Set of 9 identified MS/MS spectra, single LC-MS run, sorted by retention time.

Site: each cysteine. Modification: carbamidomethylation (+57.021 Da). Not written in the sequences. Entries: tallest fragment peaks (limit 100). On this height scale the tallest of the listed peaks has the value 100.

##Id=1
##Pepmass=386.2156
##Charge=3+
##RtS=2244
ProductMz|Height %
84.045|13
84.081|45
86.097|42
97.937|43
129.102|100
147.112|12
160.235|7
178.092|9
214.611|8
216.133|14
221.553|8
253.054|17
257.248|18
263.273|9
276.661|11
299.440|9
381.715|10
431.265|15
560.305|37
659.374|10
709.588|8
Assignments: {"147.112": "y1+", "431.265": "y4+", "560.305": "y5+", "659.374": "y6+", "216.133": "b2+", "129.102": "y1-H2O+", "84.045": "immonium E-H2O", "84.081": "immonium K-NH3"}
Candidates:
- SKPGQVENAVK (very strong, 99%)
Precursor mass error: +0.2 ppm
Neutral mass: 1155.625 Da
Order not fixed by the main ion series: S1-K2, P3-Q5, N8-V10

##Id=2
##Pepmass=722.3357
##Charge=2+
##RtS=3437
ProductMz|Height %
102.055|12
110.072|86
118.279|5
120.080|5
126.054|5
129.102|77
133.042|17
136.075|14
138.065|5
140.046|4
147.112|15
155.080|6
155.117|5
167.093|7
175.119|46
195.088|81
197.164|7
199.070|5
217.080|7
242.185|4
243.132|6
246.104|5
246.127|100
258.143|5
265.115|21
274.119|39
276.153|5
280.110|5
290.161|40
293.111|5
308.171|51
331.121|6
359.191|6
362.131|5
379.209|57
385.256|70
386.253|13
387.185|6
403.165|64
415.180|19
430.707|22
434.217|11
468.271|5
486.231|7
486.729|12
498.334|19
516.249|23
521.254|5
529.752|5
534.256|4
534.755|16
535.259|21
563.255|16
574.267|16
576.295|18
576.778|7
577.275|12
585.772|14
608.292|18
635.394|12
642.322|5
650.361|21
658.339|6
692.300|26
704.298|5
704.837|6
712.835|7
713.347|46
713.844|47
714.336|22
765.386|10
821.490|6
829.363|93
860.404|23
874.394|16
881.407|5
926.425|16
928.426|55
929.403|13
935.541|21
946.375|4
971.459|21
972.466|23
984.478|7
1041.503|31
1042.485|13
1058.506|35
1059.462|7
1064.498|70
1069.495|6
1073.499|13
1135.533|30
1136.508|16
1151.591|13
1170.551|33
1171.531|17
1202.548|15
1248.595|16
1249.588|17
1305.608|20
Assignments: {"175.119": "y1+", "434.217": "y3+", "563.255": "y4+", "692.300": "y5+", "829.363": "y6+", "415.180": "y6++", "928.426": "y7+", "1041.503": "y8+", "521.254": "y8++", "1170.551": "y9+", "585.772": "y9++", "642.322": "y10++", "274.119": "b2+", "403.165": "b3+", "516.249": "b4+", "881.407": "b7+", "576.778": "y9-H2O++", "577.275": "y9-NH3++", "133.042": "a1+", "246.127": "a2+", "713.347": "parent-H2O++", "102.055": "immonium E", "110.072": "immonium H", "713.844": "parent-H2O++ 13C"}
Candidates:
- CIELVHEEMQR (strong, 90%)
Precursor mass error: -5.4 ppm
Neutral mass: 1442.657 Da
Order not fixed by the main ion series: M9-Q10

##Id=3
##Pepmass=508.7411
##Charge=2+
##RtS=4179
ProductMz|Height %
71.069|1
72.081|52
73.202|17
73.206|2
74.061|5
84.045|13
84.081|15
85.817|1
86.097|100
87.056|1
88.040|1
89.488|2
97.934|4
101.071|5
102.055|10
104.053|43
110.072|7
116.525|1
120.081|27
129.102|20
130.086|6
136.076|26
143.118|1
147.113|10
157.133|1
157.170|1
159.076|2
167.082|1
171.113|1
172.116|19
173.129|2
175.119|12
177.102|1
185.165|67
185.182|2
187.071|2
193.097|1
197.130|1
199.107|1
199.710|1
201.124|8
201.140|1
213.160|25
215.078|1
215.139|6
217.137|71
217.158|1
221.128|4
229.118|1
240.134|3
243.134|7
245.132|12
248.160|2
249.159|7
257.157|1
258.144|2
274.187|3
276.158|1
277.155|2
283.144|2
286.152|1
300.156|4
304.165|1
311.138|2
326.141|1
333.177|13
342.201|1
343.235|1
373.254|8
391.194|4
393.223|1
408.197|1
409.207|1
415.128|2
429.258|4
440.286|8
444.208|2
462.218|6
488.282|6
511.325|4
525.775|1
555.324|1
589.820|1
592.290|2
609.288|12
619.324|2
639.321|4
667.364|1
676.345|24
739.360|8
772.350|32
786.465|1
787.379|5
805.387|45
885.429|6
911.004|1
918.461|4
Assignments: {"147.113": "y1+", "276.158": "y2+", "333.177": "y3+", "462.218": "y4+", "609.288": "y5+", "772.350": "y6+", "885.429": "y7+", "245.132": "b2+", "408.197": "b3+", "129.102": "y1-H2O+", "130.086": "y1-NH3+", "258.144": "y2-H2O+", "444.208": "y4-H2O+", "217.137": "a2+", "159.076": "internal EG-CO", "187.071": "internal EG", "249.159": "internal LY-CO", "277.155": "internal LY", "283.144": "internal YF-CO", "311.138": "internal YF", "84.045": "immonium E-H2O", "84.081": "immonium K-NH3", "86.097": "immonium L/I", "102.055": "immonium E", "104.053": "immonium M", "120.081": "immonium F", "136.076": "immonium Y"}
Candidates:
- MLYFEGEK (very strong, 99%)
Precursor mass error: -0.8 ppm
Neutral mass: 1015.468 Da
Order not fixed by the main ion series: none
Likely co-fragmented peptide: VLEGMDVVR, charge 2, m/z 509.27; its peaks: y1+ 175.119, b2+ 213.160, y2+ 274.187, b3+ 342.201, y3+ 373.254, y4+ 488.282, y5+ 619.324, y6+ 676.345, y7+ 805.387

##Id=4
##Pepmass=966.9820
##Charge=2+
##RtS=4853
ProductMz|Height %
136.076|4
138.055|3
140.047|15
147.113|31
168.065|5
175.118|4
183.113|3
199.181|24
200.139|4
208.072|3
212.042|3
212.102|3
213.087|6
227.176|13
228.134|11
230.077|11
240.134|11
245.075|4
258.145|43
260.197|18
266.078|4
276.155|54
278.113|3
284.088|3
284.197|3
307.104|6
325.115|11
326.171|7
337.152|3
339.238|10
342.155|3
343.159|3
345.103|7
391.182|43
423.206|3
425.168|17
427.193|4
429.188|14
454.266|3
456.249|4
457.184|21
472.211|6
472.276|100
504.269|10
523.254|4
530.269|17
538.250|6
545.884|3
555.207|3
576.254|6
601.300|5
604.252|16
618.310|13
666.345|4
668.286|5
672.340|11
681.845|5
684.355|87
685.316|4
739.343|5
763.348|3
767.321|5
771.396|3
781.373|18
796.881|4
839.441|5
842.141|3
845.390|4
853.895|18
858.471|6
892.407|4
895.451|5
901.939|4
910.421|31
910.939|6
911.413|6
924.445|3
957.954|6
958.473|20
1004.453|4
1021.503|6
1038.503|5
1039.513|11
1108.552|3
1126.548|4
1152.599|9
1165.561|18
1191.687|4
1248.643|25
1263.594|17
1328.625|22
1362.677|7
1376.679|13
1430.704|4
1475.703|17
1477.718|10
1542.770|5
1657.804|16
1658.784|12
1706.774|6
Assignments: {"147.113": "y1+", "276.155": "y2+", "391.182": "y3+", "504.269": "y4+", "618.310": "y5+", "781.373": "y6+", "910.421": "y7+", "1038.503": "y8+", "1248.643": "y10+", "1362.677": "y11+", "681.845": "y11++", "1477.718": "y12+", "796.881": "y13++", "1706.774": "y14+", "853.895": "y14++", "227.176": "b2+", "456.249": "b4+", "685.316": "b6+", "895.451": "b8+", "1152.599": "b10+", "1542.770": "b13+", "1657.804": "b14+", "258.145": "y2-H2O+", "892.407": "y7-H2O+", "845.390": "y14-NH3++", "901.939": "y15-NH3++", "668.286": "b6-NH3+", "199.181": "a2+", "958.473": "parent-NH3++", "200.139": "internal LN-CO", "212.102": "internal NP", "228.134": "internal LN", "230.077": "internal ND", "245.075": "internal DE", "278.113": "internal YN", "339.238": "internal PLK", "343.159": "internal LND", "345.103": "internal NDD", "136.076": "immonium Y"}
Candidates:
- ILNDDNPLKEYNIDEK (very strong, 99%)
Precursor mass error: +0.9 ppm
Neutral mass: 1931.949 Da
Order not fixed by the main ion series: P7-L8

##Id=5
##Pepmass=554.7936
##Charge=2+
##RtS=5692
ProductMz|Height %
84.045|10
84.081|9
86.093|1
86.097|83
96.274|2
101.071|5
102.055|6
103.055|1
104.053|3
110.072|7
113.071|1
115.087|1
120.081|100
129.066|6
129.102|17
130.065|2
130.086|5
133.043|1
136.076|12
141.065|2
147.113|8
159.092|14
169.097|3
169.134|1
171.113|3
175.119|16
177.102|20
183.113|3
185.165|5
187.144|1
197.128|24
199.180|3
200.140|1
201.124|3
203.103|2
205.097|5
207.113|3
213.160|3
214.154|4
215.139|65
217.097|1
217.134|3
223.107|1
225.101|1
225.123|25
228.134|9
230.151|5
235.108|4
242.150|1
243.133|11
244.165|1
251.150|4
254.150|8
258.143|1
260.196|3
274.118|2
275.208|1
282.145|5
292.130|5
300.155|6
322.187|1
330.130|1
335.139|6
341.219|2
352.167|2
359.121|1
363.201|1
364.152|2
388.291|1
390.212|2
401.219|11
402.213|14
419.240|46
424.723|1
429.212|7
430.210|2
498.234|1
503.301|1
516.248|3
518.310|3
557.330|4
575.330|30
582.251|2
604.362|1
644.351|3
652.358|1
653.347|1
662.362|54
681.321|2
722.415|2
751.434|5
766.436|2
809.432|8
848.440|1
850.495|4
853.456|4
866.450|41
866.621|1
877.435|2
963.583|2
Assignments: {"175.119": "y1+", "322.187": "y2+", "419.240": "y3+", "518.310": "y4+", "575.330": "y5+", "662.362": "y6+", "809.432": "y7+", "866.450": "y8+", "243.133": "b2+", "300.155": "b3+", "402.213": "y3-NH3+", "644.351": "y6-H2O+", "848.440": "y8-H2O+", "424.723": "y8-H2O++", "225.123": "b2-H2O+", "282.145": "b3-H2O+", "429.212": "b4-H2O+", "516.248": "b5-H2O+", "102.055": "a1+", "215.139": "a2+", "169.134": "internal VP-CO", "171.113": "internal LG", "177.102": "internal GF-CO", "197.128": "internal VP", "205.097": "internal GF", "207.113": "internal FS-CO", "217.097": "internal FS-H2O", "235.108": "internal FS", "254.150": "internal GVP", "274.118": "internal GFS-H2O", "292.130": "internal GFS", "401.219": "internal GVPF", "84.045": "immonium E-H2O", "86.097": "immonium L/I", "120.081": "immonium F"}
Candidates:
- ELGFSGVPFR (very strong, 99%)
Precursor mass error: +1.2 ppm
Neutral mass: 1107.573 Da
Order not fixed by the main ion series: E1-L2

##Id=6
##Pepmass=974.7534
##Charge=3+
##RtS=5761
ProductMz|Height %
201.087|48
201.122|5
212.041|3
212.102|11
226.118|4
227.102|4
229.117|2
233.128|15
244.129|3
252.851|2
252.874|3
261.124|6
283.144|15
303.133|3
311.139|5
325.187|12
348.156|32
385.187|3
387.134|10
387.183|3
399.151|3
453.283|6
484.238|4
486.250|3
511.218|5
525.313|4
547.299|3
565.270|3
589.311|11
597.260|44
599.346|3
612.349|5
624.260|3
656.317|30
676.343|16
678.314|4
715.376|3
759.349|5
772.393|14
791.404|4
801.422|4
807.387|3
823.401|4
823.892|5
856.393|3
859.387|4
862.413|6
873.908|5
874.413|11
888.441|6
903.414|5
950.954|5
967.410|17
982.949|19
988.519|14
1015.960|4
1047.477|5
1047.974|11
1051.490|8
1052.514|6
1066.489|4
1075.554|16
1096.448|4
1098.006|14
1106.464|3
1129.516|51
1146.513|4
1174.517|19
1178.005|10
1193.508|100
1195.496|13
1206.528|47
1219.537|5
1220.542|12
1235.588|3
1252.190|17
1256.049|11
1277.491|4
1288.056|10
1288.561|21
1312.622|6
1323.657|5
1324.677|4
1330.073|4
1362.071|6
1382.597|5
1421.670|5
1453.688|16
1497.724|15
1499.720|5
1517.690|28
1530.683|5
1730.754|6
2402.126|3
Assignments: {"589.311": "y5+", "676.343": "y6+", "807.387": "y7+", "967.410": "y8+", "1096.448": "y9+", "1193.508": "y10+", "597.260": "y10++", "1517.690": "y13+", "759.349": "y13++", "823.401": "y14++", "982.949": "y17++", "1047.477": "y18++", "1098.006": "y19++", "1178.005": "y20++", "1206.528": "y21++", "1288.056": "y22++", "201.087": "b2+", "348.156": "b3+", "511.218": "b4+", "1277.491": "b11+", "525.313": "y5-CH4SO+", "612.349": "y6-CH4SO+", "903.414": "y8-CH4SO+", "1129.516": "y10-CH4SO+", "1453.688": "y13-CH4SO+", "950.954": "y17-CH4SO++", "212.102": "internal PN", "227.102": "internal PE", "244.129": "internal DK", "283.144": "internal FY-CO", "311.139": "internal FY", "325.187": "internal PNI", "387.134": "internal PEC", "453.283": "internal KPNI", "1047.974": "y18++ 13C", "1288.561": "y22++ 13C"}
Candidates:
- AEFYGCTEGFDKPNIPECMSPM[Oxidation]GLR (very strong, 99%)
Precursor mass error: -3.7 ppm
Neutral mass: 2921.238 Da
Order not fixed by the main ion series: A1-E2, G9-D11, P13-I15, P21-R25

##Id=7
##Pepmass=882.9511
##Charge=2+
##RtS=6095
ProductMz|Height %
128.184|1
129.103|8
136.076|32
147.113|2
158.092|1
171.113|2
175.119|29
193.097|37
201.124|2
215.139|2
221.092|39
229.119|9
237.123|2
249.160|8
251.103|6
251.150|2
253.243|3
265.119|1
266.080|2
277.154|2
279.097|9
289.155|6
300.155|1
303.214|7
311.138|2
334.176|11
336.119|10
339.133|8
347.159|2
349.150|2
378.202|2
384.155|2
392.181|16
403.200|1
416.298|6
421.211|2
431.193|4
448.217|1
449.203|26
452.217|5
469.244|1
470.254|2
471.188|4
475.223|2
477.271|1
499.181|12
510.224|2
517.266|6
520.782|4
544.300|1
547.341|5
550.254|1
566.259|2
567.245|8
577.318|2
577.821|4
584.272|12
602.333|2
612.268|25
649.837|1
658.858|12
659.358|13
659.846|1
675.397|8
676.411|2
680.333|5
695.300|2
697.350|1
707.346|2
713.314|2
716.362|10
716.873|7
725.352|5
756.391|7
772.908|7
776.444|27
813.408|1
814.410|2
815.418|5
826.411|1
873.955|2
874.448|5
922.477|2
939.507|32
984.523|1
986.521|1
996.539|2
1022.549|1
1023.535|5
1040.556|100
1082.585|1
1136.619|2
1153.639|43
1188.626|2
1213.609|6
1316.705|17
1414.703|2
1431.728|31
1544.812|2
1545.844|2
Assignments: {"175.119": "y1+", "303.214": "y2+", "416.298": "y3+", "547.341": "y4+", "675.397": "y5+", "776.444": "y6+", "939.507": "y7+", "470.254": "y7++", "1040.556": "y8+", "520.782": "y8++", "1153.639": "y9+", "577.318": "y9++", "1316.705": "y10+", "658.858": "y10++", "1431.728": "y11+", "716.362": "y11++", "1544.812": "y12+", "772.908": "y12++", "221.092": "b2+", "334.176": "b3+", "449.203": "b4+", "612.268": "b5+", "725.352": "b6+", "158.092": "y1-NH3+", "922.477": "y7-NH3+", "1022.549": "y8-H2O+", "1023.535": "y8-NH3+", "1136.619": "y9-NH3+", "1414.703": "y11-NH3+", "431.193": "b4-H2O+", "707.346": "b6-H2O+", "193.097": "a2+", "421.211": "a4+", "584.272": "a5+", "697.350": "a6+", "873.955": "parent-H2O++", "874.448": "parent-NH3++", "201.124": "internal ID-CO", "215.139": "internal IT", "229.119": "internal ID", "237.123": "internal TY-CO", "249.160": "internal YI-CO", "251.103": "internal DY-CO", "265.119": "internal TY", "277.154": "internal YI", "279.097": "internal DY", "378.202": "internal YIT", "392.181": "internal YID", "136.076": "immonium Y", "659.358": "y10++ 13C"}
Candidates:
- GYIDYITYTQMLKR (very strong, 99%)
Precursor mass error: -2.3 ppm
Neutral mass: 1763.888 Da
Order not fixed by the main ion series: G1-Y2

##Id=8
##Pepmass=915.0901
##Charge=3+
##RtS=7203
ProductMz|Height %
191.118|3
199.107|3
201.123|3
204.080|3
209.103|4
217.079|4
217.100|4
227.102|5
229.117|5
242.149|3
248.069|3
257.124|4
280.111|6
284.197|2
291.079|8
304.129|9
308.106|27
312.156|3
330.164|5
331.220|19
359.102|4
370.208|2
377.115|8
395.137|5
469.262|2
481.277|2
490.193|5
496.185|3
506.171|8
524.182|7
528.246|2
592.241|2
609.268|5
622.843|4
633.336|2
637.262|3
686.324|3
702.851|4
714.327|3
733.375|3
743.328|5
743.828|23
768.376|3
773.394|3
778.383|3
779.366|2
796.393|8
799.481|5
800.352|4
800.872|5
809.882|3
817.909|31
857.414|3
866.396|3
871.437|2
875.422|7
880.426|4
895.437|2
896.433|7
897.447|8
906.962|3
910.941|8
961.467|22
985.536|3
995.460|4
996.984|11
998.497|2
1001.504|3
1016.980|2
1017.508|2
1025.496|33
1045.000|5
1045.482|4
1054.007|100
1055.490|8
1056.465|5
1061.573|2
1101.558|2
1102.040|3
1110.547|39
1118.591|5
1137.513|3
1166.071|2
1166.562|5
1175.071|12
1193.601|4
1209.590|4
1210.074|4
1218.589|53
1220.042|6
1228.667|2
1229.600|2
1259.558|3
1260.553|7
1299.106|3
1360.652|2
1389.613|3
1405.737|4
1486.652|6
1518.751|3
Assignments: {"331.220": "y2+", "622.843": "y10++", "702.851": "y11++", "768.376": "y12++", "817.909": "y13++", "875.422": "y14++", "910.941": "y15++", "961.467": "y16++", "996.984": "y17++", "1025.496": "y18++", "1054.007": "y19++", "1110.547": "y20++", "1175.071": "y21++", "1218.589": "y22++", "308.106": "b2+", "395.137": "b3+", "524.182": "b4+", "637.262": "b5+", "1017.508": "y8-NH3+", "1016.980": "y18-NH3++", "1045.000": "y19-H2O++", "1102.040": "y20-NH3++", "1166.071": "y21-H2O++", "1166.562": "y21-NH3++", "1209.590": "y22-H2O++", "1210.074": "y22-NH3++", "506.171": "b4-H2O+", "280.111": "a2+", "496.185": "a4+", "609.268": "a5+", "242.149": "internal LQ", "248.069": "internal CS", "312.156": "internal SEL-H2O", "330.164": "internal SEL", "359.102": "internal CSE-H2O", "377.115": "internal CSE", "490.193": "internal CSEL"}
Candidates:
- FCSELGGATADVMCPILQFEADRR (very strong, 99%)
Precursor mass error: -2.9 ppm
Neutral mass: 2742.248 Da
Order not fixed by the main ion series: F1-C2, P15-D22

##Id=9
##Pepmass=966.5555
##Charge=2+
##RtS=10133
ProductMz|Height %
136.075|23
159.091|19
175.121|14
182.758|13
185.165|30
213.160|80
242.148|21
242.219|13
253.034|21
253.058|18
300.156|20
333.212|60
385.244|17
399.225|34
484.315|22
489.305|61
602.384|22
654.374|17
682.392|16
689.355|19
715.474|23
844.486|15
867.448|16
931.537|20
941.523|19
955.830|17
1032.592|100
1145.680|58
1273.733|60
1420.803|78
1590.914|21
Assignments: {"333.212": "y3+", "489.305": "y5+", "602.384": "y6+", "715.474": "y7+", "931.537": "y9+", "1032.592": "y10+", "1145.680": "y11+", "1273.733": "y12+", "1420.803": "y13+", "1590.914": "y15+", "213.160": "b2+", "399.225": "b4+", "185.165": "a2+", "242.148": "internal QL", "300.156": "internal LEG"}
Candidates:
- VLEGLFQLTSEILGVSVK (very strong, 99%)
Precursor mass error: -0.8 ppm
Neutral mass: 1931.096 Da
Order not fixed by the main ion series: V1-L2, S10-E11, G14-V15, S16-K18

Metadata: Organism: Nematostella vectensis. Proteolysis was carried out with trypsin. Spectra from Q Exactive, fragmentation method HCD.